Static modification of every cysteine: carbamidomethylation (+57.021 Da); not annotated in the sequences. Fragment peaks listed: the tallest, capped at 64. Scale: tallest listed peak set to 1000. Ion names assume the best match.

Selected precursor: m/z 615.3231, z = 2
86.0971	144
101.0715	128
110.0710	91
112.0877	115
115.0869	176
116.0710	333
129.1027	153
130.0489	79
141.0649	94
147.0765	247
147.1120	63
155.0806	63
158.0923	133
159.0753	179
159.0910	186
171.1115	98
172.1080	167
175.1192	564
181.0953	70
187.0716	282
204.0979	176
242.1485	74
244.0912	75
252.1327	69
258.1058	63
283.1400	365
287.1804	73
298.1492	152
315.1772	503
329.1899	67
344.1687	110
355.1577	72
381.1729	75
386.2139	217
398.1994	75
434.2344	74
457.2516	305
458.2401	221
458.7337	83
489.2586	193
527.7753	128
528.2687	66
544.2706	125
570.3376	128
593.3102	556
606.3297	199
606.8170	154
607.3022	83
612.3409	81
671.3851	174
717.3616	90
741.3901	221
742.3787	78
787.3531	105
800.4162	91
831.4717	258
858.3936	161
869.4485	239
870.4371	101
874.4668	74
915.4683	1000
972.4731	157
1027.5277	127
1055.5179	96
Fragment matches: 175.1192 -> y1 | 489.2586 -> y3 | 717.3616 -> y5 | 915.4683 -> y7 | 458.2401 -> y7(2+) | 159.0753 -> b2 | 315.1772 -> b3 | 612.3409 -> b6 | 741.3901 -> b7 | 869.4485 -> b8 | 1055.5179 -> b9 | 528.2687 -> b9(2+) | 158.0923 -> y1-NH3 | 344.1687 -> y2-NH3 | 800.4162 -> y6-H2O | 527.7753 -> y8-NH3(2+) | 141.0649 -> b2-H2O | 298.1492 -> b3-NH3 | 287.1804 -> a3 | 1027.5277 -> a9 | 606.8170 -> p-NH3(2+) | 101.0715 -> imm(Q) | 112.0877 -> imm(R-NH3) | 159.0910 -> imm(W)
Call: TGRPTVEQWR [99%]
Elemental formula: C53H84N18O16 | Calculated monoisotopic mass: 1228.6313 Da | Mass error: +0.3 ppm | Matched intensity: 45% | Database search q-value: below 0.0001 | Source protein: Luciferase-like domain-containing protein (FRAAL3709, Q0RJG0) | Protein positions: 268-277 | Organism: Frankia alni | Order not fixed by the main ion series: T1-G2, P4-T5

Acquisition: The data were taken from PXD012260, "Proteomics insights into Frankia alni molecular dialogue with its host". Biological source: Frankia alni ACN14a. Recorded for this sample: strain: ACN14a. The protease used was trypsin. MS/MS acquired on Q Exactive.